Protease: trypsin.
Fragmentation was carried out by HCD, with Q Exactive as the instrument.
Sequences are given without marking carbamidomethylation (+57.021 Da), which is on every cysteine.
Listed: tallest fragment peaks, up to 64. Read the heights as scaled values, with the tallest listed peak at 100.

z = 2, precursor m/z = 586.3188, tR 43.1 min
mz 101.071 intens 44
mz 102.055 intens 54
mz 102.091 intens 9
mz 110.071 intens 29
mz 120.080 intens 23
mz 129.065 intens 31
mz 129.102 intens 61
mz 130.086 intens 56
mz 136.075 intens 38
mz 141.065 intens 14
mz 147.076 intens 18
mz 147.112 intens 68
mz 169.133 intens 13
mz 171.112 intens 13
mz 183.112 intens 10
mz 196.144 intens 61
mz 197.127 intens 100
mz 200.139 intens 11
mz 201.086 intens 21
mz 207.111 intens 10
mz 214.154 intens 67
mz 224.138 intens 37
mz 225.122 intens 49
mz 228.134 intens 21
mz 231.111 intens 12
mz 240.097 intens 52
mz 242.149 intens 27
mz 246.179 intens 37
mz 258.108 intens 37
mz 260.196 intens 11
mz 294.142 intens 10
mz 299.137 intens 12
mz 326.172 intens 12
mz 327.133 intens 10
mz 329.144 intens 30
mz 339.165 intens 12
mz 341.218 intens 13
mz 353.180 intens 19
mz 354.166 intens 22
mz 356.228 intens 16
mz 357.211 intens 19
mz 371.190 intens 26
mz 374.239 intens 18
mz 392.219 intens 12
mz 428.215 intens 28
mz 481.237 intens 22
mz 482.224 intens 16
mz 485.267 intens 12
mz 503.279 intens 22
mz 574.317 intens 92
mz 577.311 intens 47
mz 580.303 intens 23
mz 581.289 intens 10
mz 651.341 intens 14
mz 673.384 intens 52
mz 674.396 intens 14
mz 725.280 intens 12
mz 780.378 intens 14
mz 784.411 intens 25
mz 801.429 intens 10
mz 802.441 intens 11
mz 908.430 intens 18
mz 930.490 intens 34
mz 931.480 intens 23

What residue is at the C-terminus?
Lysine, written K.

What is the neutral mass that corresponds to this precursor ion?
That works out to 1170.623 Da: (m/z − 1.00728) × 2.

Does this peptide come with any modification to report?
No modifications to list.

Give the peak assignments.
147.112 (y1 +K) | 246.179 (y2 +V) | 374.239 (y3 +Q) | 503.279 (y4 +E) | 574.317 (y5 +A) | 673.384 (y6 +V) | 930.490 (y8 +EQ) | 242.149 (b2 +QL) | 371.190 (b3 +E) | 129.102 (y1-18) | 130.086 (y1-17) | 356.228 (y3-18) | 357.211 (y3-17) | 485.267 (y4-18) | 784.411 (y7-17) | 392.219 (y7-18(2+)) | 224.138 (b2-18) | 225.122 (b2-17) | 353.180 (b3-18) | 354.166 (b3-17) | 481.237 (b4-18) | 482.224 (b4-17) | 580.303 (b5-18) | 581.289 (b5-17) | 651.341 (b6-18) | 780.378 (b7-18) | 101.071 (a1) | 214.154 (a2) | 577.311 (precursor-18(2+)) | 171.112 (int(VA)) | 200.139 (int(QV-28)) | 201.086 (int(AE)) | 228.134 (int(QV)) | 240.097 (int(EQ-18)) | 258.108 (int(EQ)) | 329.144 (int(AEQ)) | 428.215 (int(EQVA)) | 102.055 (immonium E)

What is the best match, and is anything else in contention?
QLEQVAEQVK 0.99

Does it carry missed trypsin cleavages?
It has none.

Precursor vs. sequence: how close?
Compared with the calculated m/z (586.3195), the error amounts to -1.2 ppm.